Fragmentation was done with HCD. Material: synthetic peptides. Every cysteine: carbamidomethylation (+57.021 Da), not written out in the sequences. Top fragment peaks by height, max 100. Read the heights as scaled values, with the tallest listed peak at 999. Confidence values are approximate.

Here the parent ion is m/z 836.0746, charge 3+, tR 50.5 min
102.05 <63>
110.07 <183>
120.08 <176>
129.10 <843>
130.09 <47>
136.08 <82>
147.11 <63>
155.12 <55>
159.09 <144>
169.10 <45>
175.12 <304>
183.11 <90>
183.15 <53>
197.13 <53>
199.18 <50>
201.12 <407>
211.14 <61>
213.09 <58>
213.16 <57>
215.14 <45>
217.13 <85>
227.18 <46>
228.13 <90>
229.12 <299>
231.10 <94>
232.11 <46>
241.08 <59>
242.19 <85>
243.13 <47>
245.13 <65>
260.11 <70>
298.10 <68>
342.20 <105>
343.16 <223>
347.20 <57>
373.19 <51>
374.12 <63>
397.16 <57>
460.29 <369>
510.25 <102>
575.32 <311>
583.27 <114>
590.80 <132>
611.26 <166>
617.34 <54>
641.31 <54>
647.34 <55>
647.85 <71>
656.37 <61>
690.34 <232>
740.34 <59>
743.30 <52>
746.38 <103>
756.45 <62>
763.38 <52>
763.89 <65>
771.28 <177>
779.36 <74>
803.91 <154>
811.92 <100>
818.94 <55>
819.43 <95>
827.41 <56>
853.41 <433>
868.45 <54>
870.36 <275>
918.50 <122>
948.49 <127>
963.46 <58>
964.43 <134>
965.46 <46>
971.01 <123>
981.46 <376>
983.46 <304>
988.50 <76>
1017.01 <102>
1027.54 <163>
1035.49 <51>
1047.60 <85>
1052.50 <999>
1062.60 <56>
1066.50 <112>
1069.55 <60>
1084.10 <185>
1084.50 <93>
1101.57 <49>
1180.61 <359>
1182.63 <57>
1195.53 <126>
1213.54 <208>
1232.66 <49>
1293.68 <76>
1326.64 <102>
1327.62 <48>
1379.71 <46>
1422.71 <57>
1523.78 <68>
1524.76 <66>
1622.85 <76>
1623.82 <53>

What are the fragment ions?
175.12 is y1 +R, 347.20 is y3 +AT, 460.29 is y4 +I, 575.32 is y5 +D, 690.34 is y6 +D, 853.41 is y7 +Y, 981.46 is y8 +Q, 1052.50 is y9 +A, 1180.61 is y10 +K, 590.80 is y10 2+, 1293.68 is y11 +I, 647.34 is y11 2+, 1422.71 is y12 +E, 1523.78 is y13 +T, 818.94 is y14 2+ +I, 868.45 is y15 2+ +V, 948.49 is y16 2+ +C, 1017.01 is y17 2+ +H, 229.12 is b2 +DL, 343.16 is b3 +N, 611.26 is b5 +MH, 771.28 is b6 +C, 870.36 is b7 +V, 983.46 is b8 +I, 1084.50 is b9 +T, 1213.54 is b10 +E, 1326.64 is b11 +I, 763.38 is b13 2+ +KA, 827.41 is b14 2+ +Q, 963.46 is y8-H2O, 964.43 is y8-NH3, 1035.49 is y9-NH3, 1066.50 is b9-H2O, 1195.53 is b10-H2O, 201.12 is a2, 583.27 is a5, 743.30 is a6, 197.13 is IT-H2O internal, 213.09 is TE-H2O internal, 213.16 is VI internal, 215.14 is IT internal, 228.13 is LN internal, 231.10 is TE internal, 242.19 is IK internal, 243.13 is EI internal, 260.11 is CV internal, 298.10 is HC internal, 373.19 is CVI internal, 397.16 is HCV internal, 510.25 is HCVI internal, 102.05 is immonium E, 110.07 is immonium H, 136.08 is immonium Y, 647.85 is y11 2+ iso1, 763.89 is b13 2+ iso1, 819.43 is y14 2+ iso1

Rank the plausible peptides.
1) DLNMHCVITEIKAQYDDIATR | confident, 99%

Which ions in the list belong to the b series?
b2, b3, b5, b6, b7, b8, b9, b10, b11, b13 and b14.

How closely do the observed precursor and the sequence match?
Compared with the calculated m/z (836.0737), the error amounts to +1.1 ppm.

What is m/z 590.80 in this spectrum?
The peak at m/z 590.80 is y10 2+: the last 10 residues (KAQYDDIATR), charge 2+.

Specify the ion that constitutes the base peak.
The annotation at m/z 1052.50 is y9, which stands for the last 9 residues (AQYDDIATR), charge 1+.